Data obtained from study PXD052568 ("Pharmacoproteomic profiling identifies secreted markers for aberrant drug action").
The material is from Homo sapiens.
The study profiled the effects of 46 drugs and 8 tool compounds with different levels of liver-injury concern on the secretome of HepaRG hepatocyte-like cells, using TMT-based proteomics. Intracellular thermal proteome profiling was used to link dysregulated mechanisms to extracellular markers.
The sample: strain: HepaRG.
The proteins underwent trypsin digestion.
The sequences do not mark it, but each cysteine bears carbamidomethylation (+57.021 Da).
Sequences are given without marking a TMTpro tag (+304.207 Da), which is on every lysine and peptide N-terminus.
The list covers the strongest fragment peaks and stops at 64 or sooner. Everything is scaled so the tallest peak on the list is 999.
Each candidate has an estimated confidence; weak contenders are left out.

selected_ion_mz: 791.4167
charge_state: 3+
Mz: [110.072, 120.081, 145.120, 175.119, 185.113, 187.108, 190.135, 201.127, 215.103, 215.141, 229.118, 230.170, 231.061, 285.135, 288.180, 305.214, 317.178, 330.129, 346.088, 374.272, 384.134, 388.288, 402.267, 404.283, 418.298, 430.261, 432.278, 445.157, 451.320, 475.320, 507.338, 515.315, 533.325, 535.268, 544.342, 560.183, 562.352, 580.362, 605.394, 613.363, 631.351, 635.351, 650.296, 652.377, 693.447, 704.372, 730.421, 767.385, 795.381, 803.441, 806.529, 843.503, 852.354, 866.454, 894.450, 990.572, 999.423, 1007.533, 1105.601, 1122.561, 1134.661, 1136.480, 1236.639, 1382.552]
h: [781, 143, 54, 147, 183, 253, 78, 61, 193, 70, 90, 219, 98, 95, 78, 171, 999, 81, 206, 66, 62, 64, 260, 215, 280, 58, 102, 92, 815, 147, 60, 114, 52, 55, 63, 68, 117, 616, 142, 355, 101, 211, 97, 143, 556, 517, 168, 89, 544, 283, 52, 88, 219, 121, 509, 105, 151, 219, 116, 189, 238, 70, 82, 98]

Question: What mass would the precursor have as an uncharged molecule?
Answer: Neutral mass: 2371.228 Da; formula: (m/z − 1.00728) × 3.

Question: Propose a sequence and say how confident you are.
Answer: LGCCVIDVDDDILEK
Probability: 99%

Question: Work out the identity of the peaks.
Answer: y1 (451.320), y2 (580.362), y3 (693.447), b4 (795.381), b5 (894.450), b1 (418.298), b6 (1007.533), b3 (635.351), internal DDD (346.088), b7 (1122.561), tag ion (305.214), b2 (475.320), a5 (866.454), y2-H2O (562.352), internal DVDD (445.157), a4 (767.385), internal DVD (330.129), y4 (806.529)

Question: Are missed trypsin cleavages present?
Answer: Missed sites: 0.

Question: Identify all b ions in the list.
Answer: b1, b2, b3, b4, b5, b6 and b7.

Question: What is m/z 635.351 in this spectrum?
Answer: The annotation at m/z 635.351 is b3, which stands for the first 3 residues (LGC), charge 1+.